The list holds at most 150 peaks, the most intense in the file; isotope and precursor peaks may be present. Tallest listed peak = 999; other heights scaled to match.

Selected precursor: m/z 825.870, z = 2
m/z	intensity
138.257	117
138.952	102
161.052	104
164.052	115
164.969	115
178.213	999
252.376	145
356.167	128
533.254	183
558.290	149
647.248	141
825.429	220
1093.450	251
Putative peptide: DSLK[GG]NANTC[Carbamidomethyl]PTC[Carbamidomethyl]R
Reliability: 60%
Lower-ranked matches: something else (prob. 40%)
Interpreted peaks: 533.25 = y4, 1093.45 = y9, 558.29 = b4

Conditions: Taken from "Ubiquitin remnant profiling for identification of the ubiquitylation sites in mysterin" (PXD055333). Source species: Homo sapiens. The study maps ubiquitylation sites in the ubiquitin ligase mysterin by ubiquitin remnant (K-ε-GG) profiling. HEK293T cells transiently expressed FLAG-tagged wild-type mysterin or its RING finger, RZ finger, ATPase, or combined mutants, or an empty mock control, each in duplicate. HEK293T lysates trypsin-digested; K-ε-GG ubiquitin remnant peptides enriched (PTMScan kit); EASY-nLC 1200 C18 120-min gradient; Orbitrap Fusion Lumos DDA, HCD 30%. Enzyme: trypsin. Fragmentation: HCD; instrument: Orbitrap Fusion Lumos.